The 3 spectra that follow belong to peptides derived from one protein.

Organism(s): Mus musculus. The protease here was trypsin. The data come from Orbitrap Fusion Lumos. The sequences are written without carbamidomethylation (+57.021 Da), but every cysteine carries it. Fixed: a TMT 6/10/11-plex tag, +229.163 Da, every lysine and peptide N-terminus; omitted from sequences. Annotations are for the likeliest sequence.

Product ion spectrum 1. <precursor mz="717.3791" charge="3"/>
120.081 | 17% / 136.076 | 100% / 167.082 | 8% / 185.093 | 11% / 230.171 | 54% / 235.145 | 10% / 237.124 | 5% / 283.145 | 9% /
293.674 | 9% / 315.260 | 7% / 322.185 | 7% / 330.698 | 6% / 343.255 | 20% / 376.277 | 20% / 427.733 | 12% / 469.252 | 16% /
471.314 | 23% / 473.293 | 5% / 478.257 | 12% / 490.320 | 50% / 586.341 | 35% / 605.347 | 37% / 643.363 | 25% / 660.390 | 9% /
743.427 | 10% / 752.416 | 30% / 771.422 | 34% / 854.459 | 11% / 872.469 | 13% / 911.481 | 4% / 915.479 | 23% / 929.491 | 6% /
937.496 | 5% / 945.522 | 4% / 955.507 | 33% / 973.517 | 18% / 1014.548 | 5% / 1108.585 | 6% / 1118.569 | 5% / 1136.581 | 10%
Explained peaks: 136.076 imm. Y; 230.171 whole tag; 490.320 y2; 605.347 y3; 586.341 b3; 771.422 b5; 955.507 b7-H2O; 752.416 y4; 643.363 b4; 915.479 y5; 471.314 b2; 376.277 y1; 343.255 b1; 973.517 b7; 120.081 imm. F; 872.469 b6; 854.459 b6-H2O; 1136.581 b8; 743.427 a5; 315.260 a1; 1108.585 a8; 473.293 y2-NH3; 1014.548 y6; 1118.569 b8-H2O; 945.522 a7
ID: IQDGQTTYVYFDNK
Certainty: 0.99
Could also be: n/a

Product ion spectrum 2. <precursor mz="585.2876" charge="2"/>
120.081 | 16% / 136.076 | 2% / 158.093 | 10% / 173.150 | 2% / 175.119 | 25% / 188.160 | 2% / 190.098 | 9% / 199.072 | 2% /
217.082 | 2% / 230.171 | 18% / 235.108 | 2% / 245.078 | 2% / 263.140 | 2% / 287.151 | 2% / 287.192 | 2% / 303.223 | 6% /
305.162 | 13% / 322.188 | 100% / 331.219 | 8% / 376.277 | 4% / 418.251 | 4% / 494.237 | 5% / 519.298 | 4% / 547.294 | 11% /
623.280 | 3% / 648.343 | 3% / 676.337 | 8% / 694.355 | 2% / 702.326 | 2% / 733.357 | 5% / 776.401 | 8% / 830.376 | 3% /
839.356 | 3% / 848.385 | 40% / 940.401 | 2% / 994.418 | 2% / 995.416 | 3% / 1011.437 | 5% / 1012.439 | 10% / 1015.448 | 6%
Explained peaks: 322.188 y2; 848.385 b6; 175.119 y1; 230.171 whole tag; 120.081 imm. F; 305.162 y2-NH3; 547.294 b3; 158.093 y1-NH3; 676.337 b4; 331.219 b1; 303.223 a1; 733.357 b5; 494.237 y4; 519.298 a3; 418.251 b2; 623.280 y5; 648.343 a4; 830.376 b6-H2O; 839.356 y7; 199.072 int SE-H2O; 217.082 int SE
ID: TSEEGDFR
Certainty: 0.99
Could also be: n/a

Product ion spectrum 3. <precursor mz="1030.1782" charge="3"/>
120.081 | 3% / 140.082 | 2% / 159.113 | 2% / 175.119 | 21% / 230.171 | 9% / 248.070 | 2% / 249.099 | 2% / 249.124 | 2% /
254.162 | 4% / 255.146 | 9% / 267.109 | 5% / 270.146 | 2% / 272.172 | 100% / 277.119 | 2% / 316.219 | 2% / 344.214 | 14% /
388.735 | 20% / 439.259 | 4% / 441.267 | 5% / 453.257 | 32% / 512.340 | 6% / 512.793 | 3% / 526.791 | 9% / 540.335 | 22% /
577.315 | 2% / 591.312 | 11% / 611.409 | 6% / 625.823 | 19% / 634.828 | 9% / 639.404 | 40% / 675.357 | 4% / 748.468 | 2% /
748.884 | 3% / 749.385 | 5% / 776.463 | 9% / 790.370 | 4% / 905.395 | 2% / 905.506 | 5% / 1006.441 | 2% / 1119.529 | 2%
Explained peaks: 272.172 y2; 639.404 b4; 453.257 b6^2; 540.335 b3; 175.119 y1; 388.735 b5^2; 625.823 b9-H2O^2; 344.214 b1; 591.312 b8^2; 255.146 y2-NH3; 634.828 b9^2; 526.791 b7^2; 230.171 whole tag; 776.463 b5; 512.340 a3; 611.409 a4; 749.385 b11^2 isotope; 905.506 b6; 267.109 int HE; 441.267 b2; 675.357 b10-H2O^2; 790.370 y7; 254.162 y2-H2O; 748.884 b11^2; 120.081 imm. F; 1006.441 y9; 249.124 int EF-CO; 248.070 int SC; 316.219 a1; 1119.529 y10; 748.468 a5; 249.099 int HE-H2O; 905.395 y8; 277.119 int EF
ID: NPVVHEFESVELSCIITDSQTSDPR
Certainty: 0.99
Could also be: n/a

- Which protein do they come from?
  Junctional adhesion molecule C (Jam3, Q9D8B7).

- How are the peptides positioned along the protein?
  NPVVHEFESVELSCIITDSQTSDPR (40-64), IQDGQTTYVYFDNK (70-83), TSEEGDFR (296-303).

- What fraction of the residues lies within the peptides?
  47 of 310 residues (15%).